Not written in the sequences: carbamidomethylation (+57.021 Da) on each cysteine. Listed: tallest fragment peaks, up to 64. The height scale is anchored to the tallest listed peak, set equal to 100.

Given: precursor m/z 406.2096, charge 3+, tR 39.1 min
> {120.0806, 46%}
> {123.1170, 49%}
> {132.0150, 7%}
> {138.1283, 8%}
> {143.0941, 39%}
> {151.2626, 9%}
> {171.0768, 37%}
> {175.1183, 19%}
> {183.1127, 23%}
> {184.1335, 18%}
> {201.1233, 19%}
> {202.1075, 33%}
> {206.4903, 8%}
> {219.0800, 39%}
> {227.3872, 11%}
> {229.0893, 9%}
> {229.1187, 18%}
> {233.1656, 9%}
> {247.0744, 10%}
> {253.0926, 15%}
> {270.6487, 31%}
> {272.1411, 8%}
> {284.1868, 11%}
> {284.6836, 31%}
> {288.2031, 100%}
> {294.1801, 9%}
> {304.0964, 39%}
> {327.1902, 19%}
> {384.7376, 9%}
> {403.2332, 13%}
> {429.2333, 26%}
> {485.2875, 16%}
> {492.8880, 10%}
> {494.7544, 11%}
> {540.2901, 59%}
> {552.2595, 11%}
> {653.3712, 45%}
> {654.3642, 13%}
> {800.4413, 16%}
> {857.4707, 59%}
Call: LDMGFIHDIR - firm
Molecular formula: C54H85N15O15S; Protein's organism: Escherichia coli; Measured neutral mass: 1215.607 Da; Specificity: one end was not made by the enzyme; Residues the ladder does not order: L1-D2
Fragment annotation: Imm-F at 120.08, y_1 at 175.12, a_2 at 201.12, DM-CO internal at 219.08, b_2 at 229.12, DM internal at 247.07, HD internal at 253.09, y_4++ at 270.65, y_2 at 288.20, DMG internal at 304.10, y_5++ at 327.19, y_3 at 403.23, y_7++ at 429.23, y_8++ at 494.75, y_4 at 540.29, y_5 at 653.37, y_6 at 800.44, y_7 at 857.47

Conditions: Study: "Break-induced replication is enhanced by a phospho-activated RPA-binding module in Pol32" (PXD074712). Species listed for the study: Escherichia coli and Saccharomyces cerevisiae. The sample: material: recombinant Trx-Pol32 RBM (aa 248-264) fusion protein expressed in E. coli; treatment: in vitro kinase reaction with TAP-tagged Cdc5. Protease used: trypsin. The measurements used Orbitrap Exploris 480 as the mass spectrometer and HCD for fragmentation.